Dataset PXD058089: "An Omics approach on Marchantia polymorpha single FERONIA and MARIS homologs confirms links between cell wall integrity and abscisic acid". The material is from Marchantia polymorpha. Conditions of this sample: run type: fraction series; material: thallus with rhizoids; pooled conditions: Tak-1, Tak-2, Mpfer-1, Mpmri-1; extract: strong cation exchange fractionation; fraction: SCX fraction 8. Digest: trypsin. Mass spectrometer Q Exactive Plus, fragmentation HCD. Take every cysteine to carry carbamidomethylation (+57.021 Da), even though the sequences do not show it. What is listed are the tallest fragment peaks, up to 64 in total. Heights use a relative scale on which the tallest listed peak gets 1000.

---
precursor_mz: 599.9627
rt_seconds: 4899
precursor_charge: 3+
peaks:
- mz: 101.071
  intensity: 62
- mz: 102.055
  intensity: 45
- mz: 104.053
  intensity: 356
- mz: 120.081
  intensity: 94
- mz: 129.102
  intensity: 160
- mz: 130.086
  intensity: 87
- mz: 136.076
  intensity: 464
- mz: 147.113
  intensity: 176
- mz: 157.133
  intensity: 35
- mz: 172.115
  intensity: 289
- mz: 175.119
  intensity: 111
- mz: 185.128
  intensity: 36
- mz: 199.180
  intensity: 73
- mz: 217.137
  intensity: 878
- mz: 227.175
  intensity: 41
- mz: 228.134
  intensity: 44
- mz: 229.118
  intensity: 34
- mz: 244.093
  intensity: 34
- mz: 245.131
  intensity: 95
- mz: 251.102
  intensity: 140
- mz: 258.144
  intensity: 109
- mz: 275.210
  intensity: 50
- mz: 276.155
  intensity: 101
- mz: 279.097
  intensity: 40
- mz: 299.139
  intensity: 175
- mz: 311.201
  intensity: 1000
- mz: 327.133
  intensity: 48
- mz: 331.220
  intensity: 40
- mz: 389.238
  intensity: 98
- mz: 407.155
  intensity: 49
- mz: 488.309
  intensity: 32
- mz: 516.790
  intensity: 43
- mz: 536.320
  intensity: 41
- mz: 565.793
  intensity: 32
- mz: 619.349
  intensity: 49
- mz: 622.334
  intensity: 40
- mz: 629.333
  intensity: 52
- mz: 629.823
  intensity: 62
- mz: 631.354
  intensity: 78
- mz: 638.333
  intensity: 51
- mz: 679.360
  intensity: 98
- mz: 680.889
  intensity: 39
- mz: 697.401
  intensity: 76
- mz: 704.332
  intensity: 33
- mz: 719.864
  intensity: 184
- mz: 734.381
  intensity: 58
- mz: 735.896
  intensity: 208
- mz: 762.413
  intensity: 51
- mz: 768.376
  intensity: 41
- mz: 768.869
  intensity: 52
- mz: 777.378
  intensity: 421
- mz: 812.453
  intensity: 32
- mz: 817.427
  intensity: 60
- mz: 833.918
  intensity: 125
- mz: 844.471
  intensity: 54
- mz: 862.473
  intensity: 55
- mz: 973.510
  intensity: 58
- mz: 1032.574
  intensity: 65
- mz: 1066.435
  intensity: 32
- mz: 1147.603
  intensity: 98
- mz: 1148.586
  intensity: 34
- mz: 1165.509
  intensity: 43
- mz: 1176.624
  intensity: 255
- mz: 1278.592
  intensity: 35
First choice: MIDYQDGLKDMVLEK
Reliability: very strong
Modified residues: none; Monoisotopic mass: 1796.8689 Da; Mass error: -1.4 ppm; Explained intensity: 57%; Bond coverage: 13 of 14; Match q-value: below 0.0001; Source protein: phosphoribosylaminoimidazole carboxylase (AXG93_2062s1180, A0A176VEU2); Precursor neutral mass: 1796.866 Da; Stretches of unproven order: G7-L8
Fragment matches:
101.071	immonium Q
102.055	immonium E
104.053	immonium M
129.102	y1-H2O
130.086	y1-NH3
136.076	immonium Y
147.113	y1
217.137	a2
229.118	int. ID
244.093	int. QD
245.131	b2
251.102	int. DY-CO
258.144	y2-H2O
276.155	y2
279.097	int. DY
389.238	y3
407.155	int. DYQ
488.309	y4
516.790	y9^2
565.793	y10-NH3^2
619.349	y5
629.333	y11-H2O^2
629.823	y11-NH3^2
638.333	y11^2
719.864	y12^2
734.381	y6
768.376	y13-H2O^2
768.869	y13-NH3^2
777.378	y13^2
833.918	y14^2
862.473	y7
1032.574	y9
1147.603	y10